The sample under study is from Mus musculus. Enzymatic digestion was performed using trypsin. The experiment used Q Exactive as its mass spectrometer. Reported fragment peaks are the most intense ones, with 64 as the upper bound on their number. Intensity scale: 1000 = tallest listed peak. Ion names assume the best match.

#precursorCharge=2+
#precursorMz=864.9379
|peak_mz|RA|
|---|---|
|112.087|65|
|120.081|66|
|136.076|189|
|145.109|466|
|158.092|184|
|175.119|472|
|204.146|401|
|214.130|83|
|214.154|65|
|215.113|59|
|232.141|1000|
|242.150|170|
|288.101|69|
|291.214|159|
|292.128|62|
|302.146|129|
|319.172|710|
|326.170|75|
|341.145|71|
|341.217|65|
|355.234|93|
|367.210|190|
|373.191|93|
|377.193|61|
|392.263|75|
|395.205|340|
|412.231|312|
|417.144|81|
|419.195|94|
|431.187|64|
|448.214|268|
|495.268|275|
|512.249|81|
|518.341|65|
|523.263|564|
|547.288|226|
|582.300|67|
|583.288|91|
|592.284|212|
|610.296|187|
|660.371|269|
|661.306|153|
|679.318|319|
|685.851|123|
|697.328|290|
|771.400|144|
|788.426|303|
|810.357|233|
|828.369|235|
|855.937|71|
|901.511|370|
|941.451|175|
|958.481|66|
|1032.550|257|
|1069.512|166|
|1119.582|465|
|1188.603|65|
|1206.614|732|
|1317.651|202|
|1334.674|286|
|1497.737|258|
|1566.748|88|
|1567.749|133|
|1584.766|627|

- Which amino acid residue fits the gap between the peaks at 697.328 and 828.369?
  The gap amounts to 131.041; the matching residue is methionine (M) at residue mass 131.040.

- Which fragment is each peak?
  175.119	y1
319.172	y3
448.214	y4
547.288	y5
660.371	y6
788.426	y7
901.511	y8
1032.550	y9
1119.582	y10
1206.614	y11
1334.674	y12
232.141	b1
395.205	b2
523.263	b3
610.296	b4
697.328	b5
828.369	b6
941.451	b7
1069.512	b8
1497.737	b12
158.092	y1-NH3
214.130	y2-H2O
215.113	y2-NH3
302.146	y3-NH3
431.187	y4-NH3
771.400	y7-NH3
1188.603	y11-H2O
1317.651	y12-NH3
377.193	b2-H2O
592.284	b4-H2O
679.318	b5-H2O
810.357	b6-H2O
204.146	a1
367.210	a2
495.268	a3
582.300	a4
855.937	p-H2O^2+
214.154	internal LQ-CO
242.150	internal LQ
292.128	internal YQ
341.217	internal QLV
355.234	internal LQL
373.191	internal MLQ
419.195	internal SSML
112.087	imm. R-NH3
136.076	imm. Y
145.109	cleaved tag

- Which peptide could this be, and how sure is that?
  [iTRAQ4plex]-SYQSSMLQLVESGR 99%

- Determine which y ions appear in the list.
  y1, y3, y4, y5, y6, y7, y8, y9, y10, y11 and y12.

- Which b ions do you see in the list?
  b1, b2, b3, b4, b5, b6, b7, b8 and b12.

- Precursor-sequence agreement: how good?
  Error in ppm: -1.3 (calculated m/z 864.9390).